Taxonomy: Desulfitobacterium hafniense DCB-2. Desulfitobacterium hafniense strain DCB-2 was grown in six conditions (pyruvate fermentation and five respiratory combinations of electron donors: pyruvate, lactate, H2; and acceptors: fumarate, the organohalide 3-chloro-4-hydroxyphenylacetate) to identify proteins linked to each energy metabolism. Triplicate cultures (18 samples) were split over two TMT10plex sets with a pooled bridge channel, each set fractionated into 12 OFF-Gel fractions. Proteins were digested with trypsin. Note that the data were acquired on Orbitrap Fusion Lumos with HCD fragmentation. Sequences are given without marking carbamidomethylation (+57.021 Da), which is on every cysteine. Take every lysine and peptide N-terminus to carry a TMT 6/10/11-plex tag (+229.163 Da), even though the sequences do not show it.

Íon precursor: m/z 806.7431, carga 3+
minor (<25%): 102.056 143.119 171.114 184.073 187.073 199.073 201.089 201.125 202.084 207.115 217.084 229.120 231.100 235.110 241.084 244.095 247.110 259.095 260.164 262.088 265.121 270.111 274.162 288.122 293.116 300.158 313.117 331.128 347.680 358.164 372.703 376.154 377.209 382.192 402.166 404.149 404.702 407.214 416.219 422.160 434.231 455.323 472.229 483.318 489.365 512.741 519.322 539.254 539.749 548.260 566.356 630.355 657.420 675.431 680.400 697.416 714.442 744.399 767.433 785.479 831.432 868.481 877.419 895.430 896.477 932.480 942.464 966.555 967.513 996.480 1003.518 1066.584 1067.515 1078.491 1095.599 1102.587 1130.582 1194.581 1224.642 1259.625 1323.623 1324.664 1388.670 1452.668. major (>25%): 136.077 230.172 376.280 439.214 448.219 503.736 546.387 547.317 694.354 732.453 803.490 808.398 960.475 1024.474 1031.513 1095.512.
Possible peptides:
  M(ox)GLM(ox)NSEAVEEYAGEGLK	near certain, 99%
Mods: oxidation on M1 and oxidation on M4
Elemental formula: C97[13C]8H170N22[15N]2O36S2
Precursor error: +8.9 ppm
Intensity explained: 77%
Bonds covered: 17 of 17
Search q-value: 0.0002
Taxon: Desulfitobacterium hafniense
Order not shown by the fragments: none
Annotated peaks: 376.280 -> y1 +K | 489.365 -> y2 +L | 546.387 -> y3 +G | 675.431 -> y4 +E | 732.453 -> y5 +G | 803.490 -> y6 +A | 966.555 -> y7 +Y | 1095.599 -> y8 +E | 1224.642 -> y9 +E | 377.209 -> b1 +M(ox) | 434.231 -> b2 +G | 547.317 -> b3 +L | 694.354 -> b4 +M(ox) | 808.398 -> b5 +N | 895.430 -> b6 +S | 1024.474 -> b7 +E | 1095.512 -> b8 +A | 1194.581 -> b9 +V | 1323.623 -> b10 +E | 1452.668 -> b11 +E | 657.420 -> y4-H2O | 714.442 -> y5-H2O | 785.479 -> y6-H2O | 416.219 -> b2-H2O | 483.318 -> b3-CH4SO | 630.355 -> b4-CH4SO | 744.399 -> b5-CH4SO | 831.432 -> b6-CH4SO | 877.419 -> b6-H2O | 960.475 -> b7-CH4SO | 1031.513 -> b8-CH4SO | 1078.491 -> b8-NH3 | 1130.582 -> b9-CH4SO | 1259.625 -> b10-CH4SO | 1388.670 -> b11-CH4SO | 519.322 -> a3 | 996.480 -> a7 | 1067.515 -> a8 | 143.119 -> GL-CO internal | 171.114 -> GL internal | 184.073 -> NS-H2O internal | 187.073 -> GE internal | 199.073 -> SE-H2O internal | 201.089 -> EA internal | 201.125 -> VE-CO internal | 202.084 -> NS internal | 207.115 -> YA-CO internal | 217.084 -> SE internal | 229.120 -> VE internal | 231.100 -> EE-CO internal | 235.110 -> YA internal | 241.084 -> EE-H2O internal | 244.095 -> GEG internal | 259.095 -> EE internal | 262.088 -> M(ox)N internal | 265.121 -> EY-CO internal | 270.111 -> SEA-H2O internal | 288.122 -> SEA internal | 293.116 -> EY internal | 300.158 -> EAV internal | 313.117 -> NSE-H2O internal | 331.128 -> NSE internal | 358.164 -> VEE internal | 402.166 -> NSEA internal | 404.149 -> EEY-H2O internal | 422.160 -> EEY internal | 102.056 -> imm. E | 136.077 -> imm. Y | 230.172 -> whole tag